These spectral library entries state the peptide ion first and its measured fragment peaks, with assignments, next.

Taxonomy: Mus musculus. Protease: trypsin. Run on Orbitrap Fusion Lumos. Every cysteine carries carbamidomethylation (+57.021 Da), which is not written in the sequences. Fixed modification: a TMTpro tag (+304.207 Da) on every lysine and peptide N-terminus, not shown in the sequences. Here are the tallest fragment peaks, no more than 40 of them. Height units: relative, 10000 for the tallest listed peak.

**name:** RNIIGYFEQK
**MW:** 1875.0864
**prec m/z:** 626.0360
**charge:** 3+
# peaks
120.081 (rel. 2736) = imm F
136.076 (rel. 2134) = imm Y
159.091 (rel. 2034)
230.170 (rel. 2380)
305.214 (rel. 2185) = intact tag
418.298 (rel. 1615)
451.320 (rel. 5495) = y1
558.331 (rel. 1576) = b2-17
562.351 (rel. 1693) = y2-17
579.378 (rel. 1765) = y2
604.362 (rel. 3638)
660.447 (rel. 1812) = a3
671.415 (rel. 1940) = b3-17
708.419 (rel. 1928) = y3
735.402 (rel. 2152)
773.531 (rel. 1748)
841.520 (rel. 1857) = b5-17
858.547 (rel. 2288) = b5
993.615 (rel. 4446) = a6
1021.610 (rel. 2928) = b6
1140.683 (rel. 3146) = a7
1141.598 (rel. 1421)
1168.678 (rel. 1533) = b7
1269.725 (rel. 1897) = a8
1297.720 (rel. 3923) = b8
1397.780 (rel. 1422) = y9-18
1425.777 (rel. 1772) = b9
1443.789 (rel. 1957)
1490.803 (rel. 1251)
1544.816 (rel. 1686)
1547.824 (rel. 1823)
1555.825 (rel. 2229)
1557.817 (rel. 1314)
1561.838 (rel. 6388)
1565.849 (rel. 4890)
1592.842 (rel. 1422)
1702.945 (rel. 2282)
1715.958 (rel. 1963)
1719.970 (rel. 10000)
1876.092 (rel. 3318) = precursor
//
Confidence in the match: high

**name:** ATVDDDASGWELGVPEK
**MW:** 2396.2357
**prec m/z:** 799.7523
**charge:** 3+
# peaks
110.071 (rel. 3340)
120.080 (rel. 1519)
136.075 (rel. 1580)
159.091 (rel. 6217) = imm W
175.119 (rel. 2036)
216.113 (rel. 945) = int GW-28
230.170 (rel. 3736)
244.108 (rel. 1165) = int GW
272.171 (rel. 1083)
304.161 (rel. 785)
305.214 (rel. 3588) = intact tag
316.129 (rel. 792) = int WE
323.225 (rel. 3469)
339.212 (rel. 914) = y3^2
346.088 (rel. 838) = int DDD
376.251 (rel. 1513) = b1
388.288 (rel. 1179)
406.261 (rel. 1659)
418.298 (rel. 2822)
451.320 (rel. 7610) = y1
477.299 (rel. 1083) = b2
533.325 (rel. 1311)
564.404 (rel. 874)
576.367 (rel. 1706) = b3
580.362 (rel. 2013) = y2
677.415 (rel. 10000) = y3
691.395 (rel. 1356) = b4
705.373 (rel. 1182)
763.415 (rel. 1616)
793.408 (rel. 901)
806.420 (rel. 1417) = b5
921.447 (rel. 4396) = b6
992.485 (rel. 1496) = b7
1061.504 (rel. 1243) = b8-18
1079.518 (rel. 1907) = b8
1108.688 (rel. 791)
1118.528 (rel. 2148) = b9-18
1136.538 (rel. 4657) = b9
1441.837 (rel. 1532)
1442.836 (rel. 3814)
//
Confidence in the match: high

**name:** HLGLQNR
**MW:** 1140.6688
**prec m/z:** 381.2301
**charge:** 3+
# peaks
110.071 (rel. 7217) = imm H
112.087 (rel. 596) = imm R-17
115.086 (rel. 502)
143.118 (rel. 1670) = int LG-28
158.092 (rel. 1473) = y1-17
167.092 (rel. 575)
171.113 (rel. 758) = int LG
175.119 (rel. 2937) = y1
207.643 (rel. 10000)
213.087 (rel. 551)
221.640 (rel. 1686) = b1^2
225.098 (rel. 479)
226.082 (rel. 562)
230.170 (rel. 559)
238.082 (rel. 500)
242.150 (rel. 487) = int LQ
243.109 (rel. 474) = int QN
248.193 (rel. 820)
255.108 (rel. 909)
255.145 (rel. 1752)
259.160 (rel. 535)
272.135 (rel. 1719) = y2-17
289.161 (rel. 1022) = y2
305.214 (rel. 5210) = intact tag
326.182 (rel. 525)
366.140 (rel. 1339)
383.167 (rel. 803)
400.193 (rel. 1131) = y3-17
414.278 (rel. 5117) = a1
417.220 (rel. 1591) = y3
418.298 (rel. 931)
442.273 (rel. 6118) = b1
530.304 (rel. 1000) = y4
570.299 (rel. 594) = y5-17
587.325 (rel. 5435) = y5
604.376 (rel. 598)
605.381 (rel. 819)
606.382 (rel. 1252)
612.378 (rel. 922) = b3
700.409 (rel. 1632) = y6
//
Confidence in the match: high